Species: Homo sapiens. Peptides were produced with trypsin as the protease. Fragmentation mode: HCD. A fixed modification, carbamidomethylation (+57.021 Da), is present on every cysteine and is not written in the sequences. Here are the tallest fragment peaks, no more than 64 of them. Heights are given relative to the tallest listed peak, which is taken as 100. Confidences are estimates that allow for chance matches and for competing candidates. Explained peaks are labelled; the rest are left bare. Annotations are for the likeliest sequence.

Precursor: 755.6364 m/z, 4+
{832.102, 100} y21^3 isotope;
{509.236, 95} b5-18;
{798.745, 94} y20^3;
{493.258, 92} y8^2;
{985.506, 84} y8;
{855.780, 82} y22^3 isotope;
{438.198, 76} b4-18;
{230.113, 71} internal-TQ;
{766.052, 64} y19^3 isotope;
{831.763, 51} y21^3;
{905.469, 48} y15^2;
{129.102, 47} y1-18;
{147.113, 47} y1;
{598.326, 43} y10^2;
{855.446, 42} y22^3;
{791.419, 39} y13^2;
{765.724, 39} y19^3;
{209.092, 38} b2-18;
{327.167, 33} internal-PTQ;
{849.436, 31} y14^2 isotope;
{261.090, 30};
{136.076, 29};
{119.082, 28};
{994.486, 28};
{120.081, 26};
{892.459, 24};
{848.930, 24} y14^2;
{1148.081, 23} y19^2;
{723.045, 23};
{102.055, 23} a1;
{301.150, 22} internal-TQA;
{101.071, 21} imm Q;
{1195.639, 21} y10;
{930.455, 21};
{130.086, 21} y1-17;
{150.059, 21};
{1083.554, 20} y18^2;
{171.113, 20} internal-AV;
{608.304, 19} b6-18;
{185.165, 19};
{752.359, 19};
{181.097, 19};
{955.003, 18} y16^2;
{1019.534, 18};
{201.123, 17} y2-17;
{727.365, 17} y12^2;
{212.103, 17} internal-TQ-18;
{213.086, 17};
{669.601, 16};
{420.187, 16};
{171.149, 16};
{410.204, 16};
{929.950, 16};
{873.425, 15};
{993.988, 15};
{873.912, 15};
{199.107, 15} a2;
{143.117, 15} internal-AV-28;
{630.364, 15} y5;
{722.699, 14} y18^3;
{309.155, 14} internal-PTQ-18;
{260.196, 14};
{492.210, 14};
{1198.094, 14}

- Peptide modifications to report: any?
  Nope.

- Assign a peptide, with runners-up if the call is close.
  EPTQAVVEEQVLDKEEPLPEEQRQAK (99%)

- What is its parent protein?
  Band 4.1-like protein 2 (EPB41L2, O43491), residues 101 to 126.

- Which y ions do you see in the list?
  y1, y5, y8, y10, y12, y13, y14, y15, y16, y18, y19, y20, y21 and y22.